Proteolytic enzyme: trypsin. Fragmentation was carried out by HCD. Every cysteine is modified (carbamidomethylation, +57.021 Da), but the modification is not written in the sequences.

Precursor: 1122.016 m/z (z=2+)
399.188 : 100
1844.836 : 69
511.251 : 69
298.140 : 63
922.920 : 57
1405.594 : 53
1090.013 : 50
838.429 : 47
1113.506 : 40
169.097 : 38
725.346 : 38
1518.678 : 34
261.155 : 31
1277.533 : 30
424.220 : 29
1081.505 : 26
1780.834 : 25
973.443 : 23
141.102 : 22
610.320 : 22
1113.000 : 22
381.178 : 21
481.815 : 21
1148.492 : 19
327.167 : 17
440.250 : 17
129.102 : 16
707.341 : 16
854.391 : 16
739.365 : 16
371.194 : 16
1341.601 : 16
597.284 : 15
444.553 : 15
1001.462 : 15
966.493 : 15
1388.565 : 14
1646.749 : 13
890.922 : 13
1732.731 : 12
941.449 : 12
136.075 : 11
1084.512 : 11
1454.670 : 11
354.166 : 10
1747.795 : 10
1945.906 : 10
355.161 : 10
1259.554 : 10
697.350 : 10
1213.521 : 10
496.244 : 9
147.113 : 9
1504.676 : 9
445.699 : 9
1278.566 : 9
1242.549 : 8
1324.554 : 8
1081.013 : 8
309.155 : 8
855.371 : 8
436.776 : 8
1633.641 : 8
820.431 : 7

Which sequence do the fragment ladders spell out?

The precursor m/z of 1122.016 at charge 2+ translates to a neutral mass of 2242.017 Da.

Stepping through the y ions from the C-terminus, beginning from water plus a proton (19.018):
y1 147.113: +128.095 = K
y2 261.155: +114.042 = N
y3 424.220: +163.065 = Y
y4 511.251: +87.031 = S
y5 610.320: +99.069 = V
y6 739.365: +129.045 = E
y7 854.391: +115.026 = D
y8 1001.462: +147.071 = F
y9 1148.492: +147.030 = M(+15.99)
y10 1277.533: +129.041 = E
y11 1405.594: +128.061 = Q
y12 1518.678: +113.084 = L/I
y13 1646.749: +128.071 = Q
y14 1747.795: +101.046 = T
y15 1844.836: +97.041 = P
The gap from the last y ion to the whole peptide (MH+) is 398.19, which corresponds to an unassigned stretch

b ions in order from the N-terminus, measured from a proton (1.007):
b2 169.097: +168.090 = a gap that fits A + P (order open)
b3 298.140: +129.043 = E
b4 399.188: +101.048 = T
b5 496.244: +97.056 = P
b6 597.284: +101.040 = T
b7 725.346: +128.062 = Q
b8 838.429: +113.083 = L/I
b9 966.493: +128.064 = Q
b(n) 1504.676: +538.183 = an unassigned stretch

Combined: [gap 168.090]ETPTQLQEM[Oxidation]FDEVSYNK. These steps give only the mass of each gap. L is written for L/I.

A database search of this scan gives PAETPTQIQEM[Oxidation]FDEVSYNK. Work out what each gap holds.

168.090: PA, 168.090 by calculation
The peptide's calculated mass is 2242.010 Da.

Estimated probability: 99%
Fragment assignments: 129.102 -> y1-18; 136.075 -> imm. Y; 141.102 -> a2; 147.113 -> y1; 169.097 -> b2; 261.155 -> y2; 298.140 -> b3; 309.155 -> internal-PTQ-18; 327.167 -> internal-PTQ; 371.194 -> a4; 381.178 -> b4-18; 399.188 -> b4; 424.220 -> y3; 440.250 -> internal-PTQI; 496.244 -> b5; 511.251 -> y4; 597.284 -> b6; 610.320 -> y5; 697.350 -> a7; 707.341 -> b7-18; 725.346 -> b7; 739.365 -> y6; 820.431 -> b8-18; 838.429 -> b8; 854.391 -> y7; 890.922 -> y15-64^2; 922.920 -> y15^2; 941.449 -> y16-64^2; 966.493 -> b9; 973.443 -> y16^2; 1001.462 -> y8; 1090.013 -> parent-64^2; 1113.000 -> parent-18^2; 1113.506 -> parent-17^2; 1148.492 -> y9; 1242.549 -> b11; 1277.533 -> y10; 1341.601 -> y11-64; 1388.565 -> y11-17; 1405.594 -> y11; 1504.676 -> b13; 1518.678 -> y12; 1646.749 -> y13; 1747.795 -> y14; 1780.834 -> y15-64; 1844.836 -> y15; 1945.906 -> y16